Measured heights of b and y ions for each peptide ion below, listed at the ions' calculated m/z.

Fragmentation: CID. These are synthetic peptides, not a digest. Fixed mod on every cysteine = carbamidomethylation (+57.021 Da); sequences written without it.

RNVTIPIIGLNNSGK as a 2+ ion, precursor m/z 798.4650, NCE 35
1449.817: 5 b14
1439.822: 5 y14
1392.796: 6 b13
1325.779: 1 y13
1305.764: 9 b12
1226.710: 3 y12
1191.721: 13 b11
1125.663: 6 y11
1077.678: 24 b10
1012.579: 100 y10
964.594: 14 b9
915.526: 3 y9
907.572: 60 b8
802.442: 5 y8
794.488: 1 b7
725.412: 3 b14(2+)
720.414: 1 y14(2+)
689.358: 50 y7
681.404: 3 b6
663.393: 1 y13(2+)
653.385: 3 b12(2+)
632.336: 7 y6
596.364: 1 b11(2+)
584.352: 85 b5
563.335: 1 y11(2+)
539.343: 5 b10(2+)
519.252: 16 y5
506.793: 1 y10(2+)
482.801: 1 b9(2+)
471.267: 13 b4
458.267: 1 y9(2+)
454.290: 3 b8(2+)
405.209: 7 y4
401.725: 1 y8(2+)
370.220: 3 b3
345.182: 1 y7(2+)
291.166: 6 y3
271.151: 2 b2

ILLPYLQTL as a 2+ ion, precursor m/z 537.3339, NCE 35
942.566: 15 b8
847.492: 6 y7
841.518: 23 b7
734.408: 100 y6
713.460: 34 b6
637.356: 4 y5
600.376: 17 b5
474.292: 15 y4
437.312: 35 b4
361.208: 23 y3
340.259: 47 b3
233.150: 11 y2
227.175: 34 b2

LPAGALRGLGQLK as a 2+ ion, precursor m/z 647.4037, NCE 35
1180.716: 2 y12
1147.695: 31 b12
1083.663: 20 y11
1034.611: 37 b11
1012.626: 10 y10
955.605: 6 y9
906.552: 7 b10
884.568: 14 y8
849.531: 25 b9
771.484: 11 y7
736.446: 4 b8
679.425: 12 b7
615.382: 25 y6
590.862: 100 y12(2+)
574.351: 8 b12(2+)
558.361: 5 y5
542.335: 18 y11(2+)
523.324: 4 b6
517.809: 31 b11(2+)
506.817: 14 y10(2+)
478.306: 2 y9(2+)
453.780: 1 b10(2+)
445.277: 21 y4
425.269: 1 b9(2+)
410.240: 6 b5
388.255: 4 y3
386.245: 1 y7(2+)
340.216: 1 b7(2+)
339.203: 2 b4
282.181: 4 b3
260.197: 11 y2
211.144: 4 b2

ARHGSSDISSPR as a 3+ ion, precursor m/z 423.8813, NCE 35
848.411: 1 y8
824.401: 1 b8
761.379: 4 y7
711.317: 14 b7
674.347: 4 y6
596.290: 3 b6
559.320: 25 y5
548.263: 10 b11(2+)
521.749: 13 y10(2+)
509.258: 8 b5
499.736: 9 b10(2+)
456.220: 20 b9(2+)
446.236: 100 y4
412.704: 88 b8(2+)
381.193: 7 y7(2+)
359.204: 26 y3
356.162: 90 b7(2+)
337.677: 4 y6(2+)
298.649: 5 b6(2+)
280.164: 9 y5(2+)
272.172: 7 y2
255.133: 9 b5(2+)
228.146: 4 b2
223.622: 1 y4(2+)
211.617: 2 b4(2+)
183.106: 3 b3(2+)
180.106: 1 y3(2+)
175.119: 6 y1

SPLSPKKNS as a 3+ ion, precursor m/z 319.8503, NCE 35
660.367: 1 y6
573.336: 4 y5
482.261: 1 b5
476.283: 1 y4
435.756: 100 y8(2+)
426.751: 15 b8(2+)
387.229: 61 y7(2+)
385.208: 7 b4
369.729: 5 b7(2+)
348.188: 2 y3
330.687: 11 y6(2+)
298.176: 4 b3
287.171: 5 y5(2+)
238.645: 1 y4(2+)
220.093: 1 y2
185.092: 13 b2
106.050: 2 y1

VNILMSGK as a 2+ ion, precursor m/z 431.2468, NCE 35
762.418: 18 y7
715.381: 3 b7
658.359: 2 b6
648.375: 96 y6
571.327: 5 b5
535.291: 78 y5
440.287: 3 b4
422.207: 100 y4
381.713: 2 y7(2+)
327.203: 29 b3
324.691: 3 y6(2+)
291.166: 15 y3
268.149: 1 y5(2+)
214.119: 66 b2
204.134: 2 y2
147.113: 4 y1